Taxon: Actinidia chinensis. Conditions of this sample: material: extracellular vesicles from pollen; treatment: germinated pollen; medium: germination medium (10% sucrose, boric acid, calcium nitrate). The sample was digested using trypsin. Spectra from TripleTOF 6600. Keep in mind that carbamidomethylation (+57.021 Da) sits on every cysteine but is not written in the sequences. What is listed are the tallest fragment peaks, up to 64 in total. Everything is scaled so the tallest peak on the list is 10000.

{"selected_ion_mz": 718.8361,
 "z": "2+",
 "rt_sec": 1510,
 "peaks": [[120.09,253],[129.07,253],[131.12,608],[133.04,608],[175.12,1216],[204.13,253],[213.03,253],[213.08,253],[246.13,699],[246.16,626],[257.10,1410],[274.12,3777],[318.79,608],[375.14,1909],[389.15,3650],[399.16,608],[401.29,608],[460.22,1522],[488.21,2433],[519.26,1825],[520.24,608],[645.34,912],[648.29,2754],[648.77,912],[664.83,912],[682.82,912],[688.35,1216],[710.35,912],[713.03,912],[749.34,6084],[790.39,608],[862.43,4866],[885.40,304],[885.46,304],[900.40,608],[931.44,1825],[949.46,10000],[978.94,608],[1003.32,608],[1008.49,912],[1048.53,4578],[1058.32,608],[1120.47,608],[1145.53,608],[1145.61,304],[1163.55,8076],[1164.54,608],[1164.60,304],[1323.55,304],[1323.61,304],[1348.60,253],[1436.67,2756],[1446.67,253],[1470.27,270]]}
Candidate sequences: {"LCDVSLTEASDAR": 0.99}
Formula: C57H97N17O24S | Monoisotopic mass: 1435.6613 Da | Precursor mass error: -2.5 ppm | Explained intensity: 75% | Backbone bonds with an ion: 9 of 12 | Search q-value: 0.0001 | Protein: Proteasome-associated protein (CEY00_Acc30310, A0A2R6PFE5) | Taxon: Actinidia chinensis | Precursor neutral mass: 1435.658 Da | Order not fixed by the main ion series: L1-C2, A9-D11
Matched peaks: 175.12 y1; 246.16 y2; 274.12 b2; 375.14 internal CDV; 389.15 b3; 460.22 a4; 488.21 b4; 519.26 y5; 648.29 y6; 688.35 b6; 749.34 y7; 862.43 y8; 900.40 b8-H2O; 931.44 y9-H2O; 949.46 y9; 1048.53 y10; 1145.53 y11-H2O; 1163.55 y11; 1436.67 prec